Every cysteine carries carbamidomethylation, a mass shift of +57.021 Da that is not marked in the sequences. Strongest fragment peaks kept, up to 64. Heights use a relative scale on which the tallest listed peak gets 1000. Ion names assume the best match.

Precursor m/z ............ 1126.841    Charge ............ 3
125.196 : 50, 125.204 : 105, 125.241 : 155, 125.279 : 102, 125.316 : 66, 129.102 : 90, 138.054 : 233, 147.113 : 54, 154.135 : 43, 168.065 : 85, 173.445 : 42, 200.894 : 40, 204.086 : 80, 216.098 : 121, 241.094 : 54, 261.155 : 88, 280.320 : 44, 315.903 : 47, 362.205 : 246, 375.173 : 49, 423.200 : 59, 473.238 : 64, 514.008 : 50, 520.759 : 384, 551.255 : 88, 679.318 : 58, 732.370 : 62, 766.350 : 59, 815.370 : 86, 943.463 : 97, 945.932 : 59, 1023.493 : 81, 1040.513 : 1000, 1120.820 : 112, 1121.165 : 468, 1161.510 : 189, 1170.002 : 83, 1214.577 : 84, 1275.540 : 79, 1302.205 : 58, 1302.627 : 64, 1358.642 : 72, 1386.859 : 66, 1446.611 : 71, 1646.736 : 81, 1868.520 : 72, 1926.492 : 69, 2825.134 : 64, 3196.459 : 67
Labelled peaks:
y1+ +K 147.113
y2+ +N 261.155
y3+ +T 362.205
y6+ +NQQ 732.370
y8+ +PN 943.463
y9+ +P 1040.513
y9++ 520.759
y11+ +SS 1214.577
y13+ +GS 1358.642
b2+ +NT 216.098
b11+ 1275.540
b13+ +NG 1446.611
b15+ +SL 1646.736
b22++ 1170.002
y1-H2O+ 129.102
y4-NH3+ 473.238
y9-NH3+ 1023.493
b22-NH3++ 1161.510
precursor-H2O+++ 1120.820
precursor-NH3+++ 1121.165
int. LM[Oxidation]N 375.173
int. PPNN 423.200
int. PPNNQ 551.255
int. PPNNQQ 679.318
Call: NTINSERDESENGSLLM[Oxidation]NGSSSPPNNQQTNK, high
Modifications: oxidation on M17; Calculated mass: 3377.5026 Da; Explained intensity: 67%; Source protein: Nuclear pore complex protein DDB_G0274915 (DDB_G0274915, Q555D2); Taxon: Dictyostelium discoideum; Neutral mass: 3377.501 Da

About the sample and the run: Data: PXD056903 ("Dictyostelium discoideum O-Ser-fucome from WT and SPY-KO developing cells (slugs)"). The biological material was derived from Dictyostelium discoideum. Experimental condition: strain: AX3; genotype: wild type; treatment: immunoprecipitation with anti-O-Ser-fucose antibody; extract: anti-FOS immunoprecipitate. Enzymatic digestion was performed using trypsin. Fragmentation: HCD; instrument: Q Exactive Plus.